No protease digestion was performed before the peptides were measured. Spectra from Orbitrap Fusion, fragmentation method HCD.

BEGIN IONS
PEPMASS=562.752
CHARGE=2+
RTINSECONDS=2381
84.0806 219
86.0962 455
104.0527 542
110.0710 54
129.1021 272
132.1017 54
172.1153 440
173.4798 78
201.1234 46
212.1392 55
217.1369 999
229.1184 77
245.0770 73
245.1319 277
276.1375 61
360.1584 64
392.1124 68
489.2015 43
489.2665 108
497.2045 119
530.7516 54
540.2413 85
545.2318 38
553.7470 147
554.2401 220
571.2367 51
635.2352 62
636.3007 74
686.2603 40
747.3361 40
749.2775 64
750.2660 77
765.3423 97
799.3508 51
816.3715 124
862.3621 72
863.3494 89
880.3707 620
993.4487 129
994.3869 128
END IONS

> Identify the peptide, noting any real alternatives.
MLDEM[+15.9949]KDNL
P(correct): 99%
Other contenders: none in contention

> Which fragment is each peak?
- imm K-NH3, 84.0806
- imm L/I, 86.0962
- imm M, 104.0527
- y1, 132.1017
- a2, 217.1369
- y2-NH3, 229.1184
- int(DE), 245.0770
- b2, 245.1319
- int(M[+15.9949]K), 276.1375
- b3, 360.1584
- int(DEM[+15.9949]), 392.1124
- b4, 489.2015
- y4, 489.2665
- b8²⁺, 497.2045
- precursor-CH4SO²⁺, 530.7516
- precursor-H2O²⁺, 553.7470
- precursor-NH3²⁺, 554.2401
- y5, 636.3007
- y6-H2O, 747.3361
- y6, 765.3423
- y7-CH4SO, 816.3715
- y7-H2O, 862.3621
- y7-NH3, 863.3494
- y7, 880.3707
- y8, 993.4487

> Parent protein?
COP9 signalosome complex subunit 1 (GPS1, Q13098), residues 344 to 352.

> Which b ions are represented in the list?
b2, b3, b4 and b8.